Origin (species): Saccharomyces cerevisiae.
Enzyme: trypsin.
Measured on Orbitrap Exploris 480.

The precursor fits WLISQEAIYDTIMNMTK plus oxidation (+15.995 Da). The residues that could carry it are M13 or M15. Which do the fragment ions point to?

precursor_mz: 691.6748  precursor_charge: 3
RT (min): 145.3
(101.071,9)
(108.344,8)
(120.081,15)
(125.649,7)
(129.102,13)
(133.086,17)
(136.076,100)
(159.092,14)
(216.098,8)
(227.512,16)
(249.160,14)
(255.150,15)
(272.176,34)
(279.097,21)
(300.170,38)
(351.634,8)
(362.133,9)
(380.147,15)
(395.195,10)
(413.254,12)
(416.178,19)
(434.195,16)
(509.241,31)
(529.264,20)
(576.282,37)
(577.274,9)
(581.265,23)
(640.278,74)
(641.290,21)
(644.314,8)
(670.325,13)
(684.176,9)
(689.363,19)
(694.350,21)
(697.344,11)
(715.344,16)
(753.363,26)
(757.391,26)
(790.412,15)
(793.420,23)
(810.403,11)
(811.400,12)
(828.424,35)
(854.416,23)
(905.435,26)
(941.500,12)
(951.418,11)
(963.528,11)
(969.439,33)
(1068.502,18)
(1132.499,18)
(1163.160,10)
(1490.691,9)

y3+ at 395.195 and y4+ at 509.241 will fit M15 but will not fit M13. The modification is on M15: WLISQEAIYDTIMNM(+15.99)TK.

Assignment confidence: 0.99
Labelled peaks: 395.195 -> y3+, 509.241 -> y4+, 640.278 -> y5+, 753.363 -> y6+, 854.416 -> y7+, 969.439 -> y8+, 1132.499 -> y9+, 300.170 -> b2+, 413.254 -> b3+, 757.391 -> b6+, 828.424 -> b7+, 941.500 -> b8+, 129.102 -> y1-H2O+, 576.282 -> y5-CH4SO+, 689.363 -> y6-CH4SO+, 790.412 -> y7-CH4SO+, 905.435 -> y8-CH4SO+, 951.418 -> y8-H2O+, 1068.502 -> y9-CH4SO+, 810.403 -> b7-H2O+, 811.400 -> b7-NH3+, 272.176 -> a2+, 216.098 -> int. SQ, 279.097 -> int. YD, 362.133 -> int. YDT-H2O, 380.147 -> int. YDT, 416.178 -> int. SQEA, 101.071 -> immonium Q, 136.076 -> immonium Y, 159.092 -> immonium W